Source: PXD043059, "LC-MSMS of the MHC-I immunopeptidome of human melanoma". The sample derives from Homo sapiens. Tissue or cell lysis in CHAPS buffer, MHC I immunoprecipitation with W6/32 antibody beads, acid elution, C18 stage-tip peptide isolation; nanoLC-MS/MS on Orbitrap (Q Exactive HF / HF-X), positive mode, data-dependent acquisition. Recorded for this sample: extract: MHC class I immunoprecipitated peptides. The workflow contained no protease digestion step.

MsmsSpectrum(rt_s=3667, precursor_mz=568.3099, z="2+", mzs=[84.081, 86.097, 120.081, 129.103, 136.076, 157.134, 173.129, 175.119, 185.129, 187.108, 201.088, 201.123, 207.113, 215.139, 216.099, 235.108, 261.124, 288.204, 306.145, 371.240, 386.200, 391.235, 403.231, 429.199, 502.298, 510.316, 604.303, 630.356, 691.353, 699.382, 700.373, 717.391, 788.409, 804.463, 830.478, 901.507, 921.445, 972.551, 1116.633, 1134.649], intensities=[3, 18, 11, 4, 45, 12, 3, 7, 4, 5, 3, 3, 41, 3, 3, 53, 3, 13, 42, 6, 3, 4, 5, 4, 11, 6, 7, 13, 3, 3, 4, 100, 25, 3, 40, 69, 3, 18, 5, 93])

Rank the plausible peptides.
1) YAAISQVDRL, secure

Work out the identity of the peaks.
y2	288.204
y3	403.231
y4	502.298
y5	630.356
y6	717.391
y7	830.478
y8	901.507
y9	972.551
b2	235.108
b3	306.145
y3-NH3	386.200
y6-H2O	699.382
a2	207.113
internal AI-CO	157.134
internal IS-CO	173.129
internal AI	185.129
internal IS	201.123
internal SQ	216.099
immonium L/I	86.097
immonium Y	136.076